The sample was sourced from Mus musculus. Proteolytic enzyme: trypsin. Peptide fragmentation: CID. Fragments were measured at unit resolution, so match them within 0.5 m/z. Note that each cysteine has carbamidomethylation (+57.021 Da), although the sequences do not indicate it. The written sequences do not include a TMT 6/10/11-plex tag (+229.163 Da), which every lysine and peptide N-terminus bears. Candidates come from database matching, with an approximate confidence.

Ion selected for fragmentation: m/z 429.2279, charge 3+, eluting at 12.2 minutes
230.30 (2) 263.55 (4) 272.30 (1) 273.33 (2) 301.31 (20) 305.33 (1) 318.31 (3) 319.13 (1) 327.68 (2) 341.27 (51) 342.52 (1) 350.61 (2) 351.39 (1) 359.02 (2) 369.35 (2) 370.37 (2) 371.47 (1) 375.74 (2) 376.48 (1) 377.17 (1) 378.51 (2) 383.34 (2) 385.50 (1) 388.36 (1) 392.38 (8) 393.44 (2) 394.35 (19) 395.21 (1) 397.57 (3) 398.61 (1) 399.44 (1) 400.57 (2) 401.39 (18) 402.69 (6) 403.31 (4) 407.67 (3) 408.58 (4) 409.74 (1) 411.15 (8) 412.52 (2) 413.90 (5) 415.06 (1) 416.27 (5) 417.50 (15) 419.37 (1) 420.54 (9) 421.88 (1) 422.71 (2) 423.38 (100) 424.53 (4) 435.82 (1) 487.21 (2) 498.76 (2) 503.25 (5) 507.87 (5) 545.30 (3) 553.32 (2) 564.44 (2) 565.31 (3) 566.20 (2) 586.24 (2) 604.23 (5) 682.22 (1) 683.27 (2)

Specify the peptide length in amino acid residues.
10 residues long.

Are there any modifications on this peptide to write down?
None to report.

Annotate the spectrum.
a1 at 301.31, b5²⁺ at 392.38, p-H2O³⁺ at 423.38, y5 at 503.25, b3 at 545.30, y6 at 604.23

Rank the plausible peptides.
* VSEHTSPGSR (prob. 90%)